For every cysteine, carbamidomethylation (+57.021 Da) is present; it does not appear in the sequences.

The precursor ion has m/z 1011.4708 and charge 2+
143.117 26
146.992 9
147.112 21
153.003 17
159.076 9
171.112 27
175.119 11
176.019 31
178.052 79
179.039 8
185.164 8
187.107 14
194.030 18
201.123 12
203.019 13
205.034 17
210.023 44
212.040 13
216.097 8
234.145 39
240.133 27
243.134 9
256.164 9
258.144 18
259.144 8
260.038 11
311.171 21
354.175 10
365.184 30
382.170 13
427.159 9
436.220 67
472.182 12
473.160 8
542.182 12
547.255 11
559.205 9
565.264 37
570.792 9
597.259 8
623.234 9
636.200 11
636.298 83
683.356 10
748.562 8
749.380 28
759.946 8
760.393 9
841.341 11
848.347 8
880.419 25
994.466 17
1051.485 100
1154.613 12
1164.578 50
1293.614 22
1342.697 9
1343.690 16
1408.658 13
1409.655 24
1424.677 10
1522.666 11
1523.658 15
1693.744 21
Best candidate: AVSAGNNDEIGNMIAEAMSK (99%)
Chemical formula: C81H136N24O32S2; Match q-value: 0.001; From protein: Chaperonin 60 subunit beta 1, chloroplastic (CPN60B1, P21240); Protein positions: 203-222; Observed mass: 2020.927 Da; Termini: one end was not made by the enzyme; Residues the ladder does not order: A1-V2, G5-N6, N7-D8
Assignments: y1 (147.112), y2 (234.145), y3 (365.184), y4 (436.220), y5 (565.264), y6 (636.298), y7 (749.380), y8 (880.419), y9 (994.466), y10 (1051.485), y11 (1164.578), y12 (1293.614), y14 (1522.666), y16 (1693.744), b2 (171.112), b3 (258.144), y5-H2O (547.255), b3-H2O (240.133), b4-H2O (311.171), b7-NH3 (597.259), a2 (143.117), int(SA) (159.076), int(VS) (187.107), int(SAG) (216.097), int(EI) (243.134), int(NNDE) (473.160), y14 M+1 (1523.658)

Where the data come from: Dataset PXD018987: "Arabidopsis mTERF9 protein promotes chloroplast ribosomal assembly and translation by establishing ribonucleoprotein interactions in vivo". The sample comes from Arabidopsis thaliana. The proteins had been digested by trypsin. Instrument: Q Exactive.